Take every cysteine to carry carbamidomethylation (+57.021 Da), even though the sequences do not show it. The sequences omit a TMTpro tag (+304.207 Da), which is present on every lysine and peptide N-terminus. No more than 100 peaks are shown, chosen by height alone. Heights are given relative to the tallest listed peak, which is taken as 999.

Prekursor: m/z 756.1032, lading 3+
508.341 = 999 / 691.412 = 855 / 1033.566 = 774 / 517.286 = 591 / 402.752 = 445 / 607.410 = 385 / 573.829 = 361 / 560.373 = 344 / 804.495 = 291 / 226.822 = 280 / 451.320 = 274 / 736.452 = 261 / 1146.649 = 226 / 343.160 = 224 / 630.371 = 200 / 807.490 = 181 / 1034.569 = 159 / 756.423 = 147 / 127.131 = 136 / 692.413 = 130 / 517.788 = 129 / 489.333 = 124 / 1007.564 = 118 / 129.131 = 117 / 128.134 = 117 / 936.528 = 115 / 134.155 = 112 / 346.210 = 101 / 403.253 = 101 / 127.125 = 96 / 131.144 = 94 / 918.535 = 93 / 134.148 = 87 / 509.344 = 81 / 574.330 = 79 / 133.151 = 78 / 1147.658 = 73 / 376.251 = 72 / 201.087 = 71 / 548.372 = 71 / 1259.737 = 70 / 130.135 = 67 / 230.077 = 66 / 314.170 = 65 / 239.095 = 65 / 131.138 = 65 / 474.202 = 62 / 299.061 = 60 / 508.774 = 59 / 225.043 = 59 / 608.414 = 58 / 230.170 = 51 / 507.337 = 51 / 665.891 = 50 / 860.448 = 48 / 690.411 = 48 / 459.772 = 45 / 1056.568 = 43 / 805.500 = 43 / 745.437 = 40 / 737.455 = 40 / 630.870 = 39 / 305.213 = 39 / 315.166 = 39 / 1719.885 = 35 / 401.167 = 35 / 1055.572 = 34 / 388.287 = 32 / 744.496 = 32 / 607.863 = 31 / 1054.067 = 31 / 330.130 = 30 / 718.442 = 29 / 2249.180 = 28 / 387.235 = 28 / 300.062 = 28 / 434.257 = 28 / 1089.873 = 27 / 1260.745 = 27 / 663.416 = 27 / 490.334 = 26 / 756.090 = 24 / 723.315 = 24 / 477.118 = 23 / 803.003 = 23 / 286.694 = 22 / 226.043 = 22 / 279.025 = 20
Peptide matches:
1. AIAMINDIIAEAEVGK 99%
Modifications: only the fixed ones
Elemental formula: C88[13C]14H174N20[15N]4O30S
Matched intensity: 67%
Backbone bonds with an ion: 15 of 15
Taxon: Bdellovibrio bacteriovorus
Observed mass: 2265.288 Da
Residues the ladder does not order: none
Annotation: y1 451.32 | y2 508.34 | y3 607.41 | y4 736.45 | y5 807.49 | y6 936.53 | y7 1007.56 | b1 376.25 | b2 489.33 | b3 560.37 | b4 691.41 | b5 804.50 | b6 918.54 | b7 1033.57 | b8 1146.65 | b9 1259.74 | y4-H2O 718.44 | a4 663.42 | int. AE 201.09 | int. ND 230.08 | int. IAE 314.17 | int. EAE 330.13 | int. IND 343.16 | int. AEAE 401.17 | int. MIND 474.20 | intact tag 305.21 | reporter 127.13 | reporter 127.13 | reporter 128.13 | reporter 129.13 | reporter 130.14 | reporter 131.14 | reporter 131.14 | reporter 133.15 | reporter 134.15 | reporter 134.16 | b2 isotope 490.33 | y2 isotope 509.34 | y3 isotope 608.41 | b4 isotope 692.41 | y4 isotope 737.46 | b5 isotope 805.50 | b7 isotope 1034.57 | b8 isotope 1147.66 | b9 isotope 1260.75

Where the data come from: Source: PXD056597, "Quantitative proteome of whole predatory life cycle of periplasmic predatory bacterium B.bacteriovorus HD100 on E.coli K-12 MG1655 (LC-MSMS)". The sample was obtained from Bdellovibrio bacteriovorus HD100. Recorded for this sample: strain: HD100 and K-12 MG1655; material: cell pellet; genotype: wild type; medium: Ca/HEPES buffer. Protease: trypsin. The mass spectrometer was Orbitrap Fusion Lumos.